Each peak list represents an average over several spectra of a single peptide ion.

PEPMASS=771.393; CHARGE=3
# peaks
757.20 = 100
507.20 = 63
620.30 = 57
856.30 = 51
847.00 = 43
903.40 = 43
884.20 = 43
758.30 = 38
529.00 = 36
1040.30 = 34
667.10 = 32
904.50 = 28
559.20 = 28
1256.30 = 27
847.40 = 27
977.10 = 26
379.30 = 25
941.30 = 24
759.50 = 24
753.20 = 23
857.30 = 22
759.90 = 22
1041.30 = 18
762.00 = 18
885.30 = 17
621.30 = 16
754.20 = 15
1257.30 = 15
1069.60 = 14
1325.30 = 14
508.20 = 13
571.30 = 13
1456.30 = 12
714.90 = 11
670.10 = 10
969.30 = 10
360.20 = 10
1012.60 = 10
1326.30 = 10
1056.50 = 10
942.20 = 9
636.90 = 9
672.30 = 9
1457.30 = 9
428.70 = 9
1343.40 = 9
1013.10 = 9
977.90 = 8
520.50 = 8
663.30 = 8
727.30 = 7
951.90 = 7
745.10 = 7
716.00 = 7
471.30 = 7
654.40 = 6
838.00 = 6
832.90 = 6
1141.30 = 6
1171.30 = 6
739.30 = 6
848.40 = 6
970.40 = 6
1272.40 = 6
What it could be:
* Q(-17.03)SDREATIGVTDSLVHLFANR: 99%
Formula: C99H158N30O34; Theoretical neutral mass: 2311.1557 Da; Matched intensity: 71%; Taxon: Escherichia coli
Matched peaks:
- 507.20: y4
- 620.30: y5
- 757.20: y6
- 379.30: y6²⁺
- 856.30: y7
- 428.70: y7²⁺
- 969.30: y8
- 1056.50: y9
- 1272.40: y11
- 636.90: y11²⁺
- 714.90: y13²⁺
- 667.10: y18³⁺
- 670.10: b6
- 884.20: b8
- 941.30: b9
- 1040.30: b10
- 520.50: b10²⁺
- 1141.30: b11
- 571.30: b11²⁺
- 1256.30: b12
- 1343.40: b13
- 672.30: b13²⁺
- 847.00: b16²⁺
- 903.40: b17²⁺
- 977.10: b18²⁺
- 1012.60: b19²⁺
- 1069.60: b20²⁺
- 739.30: y6-H2O
- 753.20: b7-H2O
- 663.30: b13-H2O²⁺
- 508.20: y4 isotope
- 621.30: y5 isotope
- 758.30: y6 isotope
- 885.30: b8 isotope
- 942.20: b9 isotope
- 970.40: y8 isotope
- 1041.30: b10 isotope
- 1257.30: b12 isotope

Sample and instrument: Sampled organism(s): Escherichia coli. Fragmented by CID. Expect fragment mass errors of up to 0.5 m/z.